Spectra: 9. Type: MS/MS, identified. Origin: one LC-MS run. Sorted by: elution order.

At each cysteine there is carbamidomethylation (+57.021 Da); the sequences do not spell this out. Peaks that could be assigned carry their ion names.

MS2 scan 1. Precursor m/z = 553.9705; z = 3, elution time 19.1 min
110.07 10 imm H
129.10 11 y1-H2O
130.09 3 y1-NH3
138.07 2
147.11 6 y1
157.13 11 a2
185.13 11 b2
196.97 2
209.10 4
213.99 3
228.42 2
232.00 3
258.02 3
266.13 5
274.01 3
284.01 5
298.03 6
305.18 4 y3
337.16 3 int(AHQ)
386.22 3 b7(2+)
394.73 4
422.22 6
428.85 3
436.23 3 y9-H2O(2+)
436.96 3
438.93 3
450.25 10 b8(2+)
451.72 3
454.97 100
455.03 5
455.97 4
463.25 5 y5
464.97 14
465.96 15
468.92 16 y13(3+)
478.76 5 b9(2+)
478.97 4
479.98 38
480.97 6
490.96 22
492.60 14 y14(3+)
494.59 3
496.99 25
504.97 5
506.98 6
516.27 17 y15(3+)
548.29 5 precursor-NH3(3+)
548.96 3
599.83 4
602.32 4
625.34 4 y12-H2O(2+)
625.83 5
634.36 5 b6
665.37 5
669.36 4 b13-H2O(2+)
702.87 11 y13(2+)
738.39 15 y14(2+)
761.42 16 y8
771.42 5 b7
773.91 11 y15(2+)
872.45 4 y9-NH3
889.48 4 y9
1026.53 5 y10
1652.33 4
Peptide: LAAHQIHQGLQASSAK
Estimated probability: 99%
Lower-ranked matches: none found
PTMs: none | Molecular formula: C71H118N24O22 | Theoretical neutral mass: 1658.8853 Da | Backbone bonds with an ion: 10 of 15

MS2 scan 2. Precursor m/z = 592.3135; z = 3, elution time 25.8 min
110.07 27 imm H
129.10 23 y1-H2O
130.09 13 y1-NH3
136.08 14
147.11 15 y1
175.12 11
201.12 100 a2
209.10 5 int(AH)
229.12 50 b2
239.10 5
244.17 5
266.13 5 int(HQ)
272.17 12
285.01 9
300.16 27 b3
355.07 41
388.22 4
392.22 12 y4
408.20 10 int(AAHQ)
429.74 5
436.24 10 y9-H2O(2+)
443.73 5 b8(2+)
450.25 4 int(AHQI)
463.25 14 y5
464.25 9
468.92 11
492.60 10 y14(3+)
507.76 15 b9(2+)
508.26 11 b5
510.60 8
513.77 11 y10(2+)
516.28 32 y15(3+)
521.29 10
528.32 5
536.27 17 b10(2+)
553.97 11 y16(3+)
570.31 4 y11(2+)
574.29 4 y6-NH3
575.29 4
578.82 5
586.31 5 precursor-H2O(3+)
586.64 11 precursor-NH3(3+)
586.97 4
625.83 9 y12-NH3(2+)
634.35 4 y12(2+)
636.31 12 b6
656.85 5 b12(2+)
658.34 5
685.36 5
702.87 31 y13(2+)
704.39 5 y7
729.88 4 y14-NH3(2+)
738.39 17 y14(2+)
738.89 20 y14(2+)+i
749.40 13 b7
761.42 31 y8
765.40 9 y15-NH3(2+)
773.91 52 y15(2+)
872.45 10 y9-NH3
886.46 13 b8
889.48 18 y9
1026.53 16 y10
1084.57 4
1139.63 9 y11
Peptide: DLAAHQIHQGLQASSAK
Estimated probability: 99%
Lower-ranked matches: none found
PTMs: none | Molecular formula: C75H123N25O25 | Theoretical neutral mass: 1773.9122 Da | Backbone bonds with an ion: 13 of 16

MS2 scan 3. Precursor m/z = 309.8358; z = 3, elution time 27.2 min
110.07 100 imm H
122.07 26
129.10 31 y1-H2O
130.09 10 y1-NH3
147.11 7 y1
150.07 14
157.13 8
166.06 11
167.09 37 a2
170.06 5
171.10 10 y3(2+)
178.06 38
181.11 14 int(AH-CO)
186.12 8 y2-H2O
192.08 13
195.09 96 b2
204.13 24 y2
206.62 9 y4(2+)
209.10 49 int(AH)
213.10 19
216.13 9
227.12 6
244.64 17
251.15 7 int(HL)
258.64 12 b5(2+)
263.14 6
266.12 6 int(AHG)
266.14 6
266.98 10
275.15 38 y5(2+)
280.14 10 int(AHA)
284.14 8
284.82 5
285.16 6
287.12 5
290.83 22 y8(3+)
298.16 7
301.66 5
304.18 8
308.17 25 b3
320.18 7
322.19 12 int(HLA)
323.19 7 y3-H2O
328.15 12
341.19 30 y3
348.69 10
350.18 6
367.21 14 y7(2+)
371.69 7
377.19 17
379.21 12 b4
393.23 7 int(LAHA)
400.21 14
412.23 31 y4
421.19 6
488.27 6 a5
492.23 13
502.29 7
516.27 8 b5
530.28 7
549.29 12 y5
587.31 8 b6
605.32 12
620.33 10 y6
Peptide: GHLAHAHGK
Estimated probability: 99%
Lower-ranked matches: none found
PTMs: none | Molecular formula: C40H62N16O10 | Theoretical neutral mass: 926.4835 Da | Backbone bonds with an ion: 8 of 8

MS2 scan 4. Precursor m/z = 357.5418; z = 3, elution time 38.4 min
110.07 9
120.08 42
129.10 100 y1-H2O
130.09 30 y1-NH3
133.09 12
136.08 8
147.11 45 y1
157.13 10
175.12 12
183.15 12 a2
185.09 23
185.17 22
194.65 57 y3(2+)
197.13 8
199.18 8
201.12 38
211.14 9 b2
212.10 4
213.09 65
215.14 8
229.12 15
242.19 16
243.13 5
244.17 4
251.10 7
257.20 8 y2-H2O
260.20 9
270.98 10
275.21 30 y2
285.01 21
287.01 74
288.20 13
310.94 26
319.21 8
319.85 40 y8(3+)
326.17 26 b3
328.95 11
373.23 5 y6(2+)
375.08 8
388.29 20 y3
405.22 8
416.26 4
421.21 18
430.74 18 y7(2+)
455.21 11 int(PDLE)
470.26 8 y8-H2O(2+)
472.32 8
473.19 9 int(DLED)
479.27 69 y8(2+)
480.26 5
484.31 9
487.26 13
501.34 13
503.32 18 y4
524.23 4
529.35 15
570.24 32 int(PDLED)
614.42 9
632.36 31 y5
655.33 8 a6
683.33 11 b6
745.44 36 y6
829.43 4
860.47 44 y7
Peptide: LPDLEDLKK
Estimated probability: 99%
Lower-ranked matches: none found
PTMs: none | Molecular formula: C48H83N11O16 | Theoretical neutral mass: 1069.6019 Da | Backbone bonds with an ion: 8 of 8

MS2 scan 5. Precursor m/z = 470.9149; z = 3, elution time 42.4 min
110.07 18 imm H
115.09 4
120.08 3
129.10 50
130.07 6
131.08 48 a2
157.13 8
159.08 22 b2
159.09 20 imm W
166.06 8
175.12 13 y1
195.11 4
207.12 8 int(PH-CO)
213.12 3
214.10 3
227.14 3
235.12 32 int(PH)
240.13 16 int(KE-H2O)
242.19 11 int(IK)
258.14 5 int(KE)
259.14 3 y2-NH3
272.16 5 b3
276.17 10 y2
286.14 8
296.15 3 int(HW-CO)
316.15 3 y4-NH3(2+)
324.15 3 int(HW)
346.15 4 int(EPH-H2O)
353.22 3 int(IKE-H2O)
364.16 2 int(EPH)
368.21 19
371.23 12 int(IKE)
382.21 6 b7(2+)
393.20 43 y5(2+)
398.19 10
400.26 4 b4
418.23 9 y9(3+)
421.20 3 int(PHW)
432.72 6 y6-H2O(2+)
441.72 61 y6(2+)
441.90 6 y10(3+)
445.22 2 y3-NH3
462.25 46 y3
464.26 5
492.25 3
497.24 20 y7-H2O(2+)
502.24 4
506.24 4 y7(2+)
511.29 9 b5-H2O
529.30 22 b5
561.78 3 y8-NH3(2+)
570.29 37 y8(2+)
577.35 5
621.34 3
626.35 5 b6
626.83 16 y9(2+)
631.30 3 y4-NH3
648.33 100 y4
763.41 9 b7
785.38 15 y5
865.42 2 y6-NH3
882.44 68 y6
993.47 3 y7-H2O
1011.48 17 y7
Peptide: SAIKEPHWWTR
Estimated probability: 99%
Lower-ranked matches: none found
PTMs: none | Molecular formula: C66H95N19O16 | Theoretical neutral mass: 1409.7204 Da | Backbone bonds with an ion: 10 of 10

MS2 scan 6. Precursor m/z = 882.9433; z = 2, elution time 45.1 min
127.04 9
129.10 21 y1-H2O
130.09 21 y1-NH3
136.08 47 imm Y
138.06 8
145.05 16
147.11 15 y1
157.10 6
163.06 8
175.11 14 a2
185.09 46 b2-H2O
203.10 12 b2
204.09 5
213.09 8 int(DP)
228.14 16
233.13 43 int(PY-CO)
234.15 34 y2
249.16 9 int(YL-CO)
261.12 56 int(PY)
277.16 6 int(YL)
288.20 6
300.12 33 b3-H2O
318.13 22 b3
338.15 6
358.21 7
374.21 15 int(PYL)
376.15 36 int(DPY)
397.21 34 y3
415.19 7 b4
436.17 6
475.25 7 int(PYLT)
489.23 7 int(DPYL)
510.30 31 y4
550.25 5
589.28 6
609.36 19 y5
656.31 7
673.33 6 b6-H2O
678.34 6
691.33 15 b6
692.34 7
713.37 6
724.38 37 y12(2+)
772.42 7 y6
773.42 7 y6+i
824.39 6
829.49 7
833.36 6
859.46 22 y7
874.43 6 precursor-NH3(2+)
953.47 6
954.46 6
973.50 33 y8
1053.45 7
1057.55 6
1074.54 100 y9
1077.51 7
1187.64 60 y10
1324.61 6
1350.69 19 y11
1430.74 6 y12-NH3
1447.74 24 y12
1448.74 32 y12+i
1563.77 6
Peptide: TTDPYLTNSYVLYSK
Estimated probability: 99%
Lower-ranked matches: none found
PTMs: none | Molecular formula: C81H121N17O27 | Theoretical neutral mass: 1763.8618 Da | Backbone bonds with an ion: 13 of 14

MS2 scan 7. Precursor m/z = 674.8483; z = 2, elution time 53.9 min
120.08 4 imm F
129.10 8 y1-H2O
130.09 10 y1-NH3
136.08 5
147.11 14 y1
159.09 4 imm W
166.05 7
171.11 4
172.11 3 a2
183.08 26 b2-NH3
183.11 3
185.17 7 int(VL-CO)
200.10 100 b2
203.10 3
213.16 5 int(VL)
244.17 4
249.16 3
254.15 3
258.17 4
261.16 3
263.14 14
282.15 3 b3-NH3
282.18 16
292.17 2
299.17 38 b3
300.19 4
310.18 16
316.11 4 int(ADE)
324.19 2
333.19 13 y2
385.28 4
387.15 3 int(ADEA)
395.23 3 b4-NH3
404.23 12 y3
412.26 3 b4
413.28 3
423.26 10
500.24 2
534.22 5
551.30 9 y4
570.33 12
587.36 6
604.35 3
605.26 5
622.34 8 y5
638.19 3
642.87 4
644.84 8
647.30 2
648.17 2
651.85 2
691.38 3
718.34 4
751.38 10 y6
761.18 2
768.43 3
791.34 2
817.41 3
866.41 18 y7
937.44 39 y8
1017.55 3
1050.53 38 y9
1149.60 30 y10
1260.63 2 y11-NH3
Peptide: AQVLADEAFAWK
Estimated probability: 99%
Lower-ranked matches: none found
PTMs: none | Molecular formula: C63H93N15O18 | Theoretical neutral mass: 1347.6823 Da | Backbone bonds with an ion: 10 of 11

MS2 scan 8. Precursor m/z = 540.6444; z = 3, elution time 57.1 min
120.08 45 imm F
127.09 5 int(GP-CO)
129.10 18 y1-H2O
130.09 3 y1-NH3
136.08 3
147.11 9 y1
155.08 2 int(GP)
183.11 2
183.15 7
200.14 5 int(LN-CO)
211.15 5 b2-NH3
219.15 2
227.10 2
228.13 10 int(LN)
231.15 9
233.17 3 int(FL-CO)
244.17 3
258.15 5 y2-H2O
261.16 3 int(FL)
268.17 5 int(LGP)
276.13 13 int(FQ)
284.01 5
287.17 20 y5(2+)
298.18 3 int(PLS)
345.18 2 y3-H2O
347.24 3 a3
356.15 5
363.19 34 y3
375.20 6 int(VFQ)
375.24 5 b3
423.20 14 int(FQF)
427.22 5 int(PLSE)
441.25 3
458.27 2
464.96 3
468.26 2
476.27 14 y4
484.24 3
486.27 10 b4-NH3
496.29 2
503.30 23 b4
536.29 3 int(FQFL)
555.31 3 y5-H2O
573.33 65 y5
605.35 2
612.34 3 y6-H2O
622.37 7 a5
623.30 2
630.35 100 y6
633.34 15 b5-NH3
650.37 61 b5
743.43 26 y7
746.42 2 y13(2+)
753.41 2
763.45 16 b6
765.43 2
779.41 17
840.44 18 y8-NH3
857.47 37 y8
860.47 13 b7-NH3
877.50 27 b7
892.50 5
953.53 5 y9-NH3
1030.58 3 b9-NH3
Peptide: KVFQFLNLGPLSEK
Estimated probability: 99%
Lower-ranked matches: none found
PTMs: none | Molecular formula: C77H122N18O20 | Theoretical neutral mass: 1618.9083 Da | Backbone bonds with an ion: 11 of 13

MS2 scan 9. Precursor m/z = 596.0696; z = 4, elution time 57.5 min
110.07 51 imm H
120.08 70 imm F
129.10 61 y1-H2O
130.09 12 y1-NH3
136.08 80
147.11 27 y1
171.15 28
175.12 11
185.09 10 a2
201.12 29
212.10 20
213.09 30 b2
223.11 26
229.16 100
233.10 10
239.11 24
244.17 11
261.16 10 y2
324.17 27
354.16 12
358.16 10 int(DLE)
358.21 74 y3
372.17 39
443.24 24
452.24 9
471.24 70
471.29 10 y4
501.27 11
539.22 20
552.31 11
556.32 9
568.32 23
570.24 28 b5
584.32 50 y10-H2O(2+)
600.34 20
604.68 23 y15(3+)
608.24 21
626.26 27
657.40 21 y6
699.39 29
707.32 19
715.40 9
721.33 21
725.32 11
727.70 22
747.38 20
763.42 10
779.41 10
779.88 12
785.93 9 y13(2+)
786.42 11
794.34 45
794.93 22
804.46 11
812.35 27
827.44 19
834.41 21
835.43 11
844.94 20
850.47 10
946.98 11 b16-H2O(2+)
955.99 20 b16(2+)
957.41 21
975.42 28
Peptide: PDLEDLKKQELHMFSVIPNK
Estimated probability: 90%
Lower-ranked matches: none found
PTMs: none | Molecular formula: C107H173N27O32S | Theoretical neutral mass: 2380.2461 Da | Backbone bonds with an ion: 8 of 19

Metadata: Sample from Homo sapiens. Spectra were acquired by HCD fragmentation.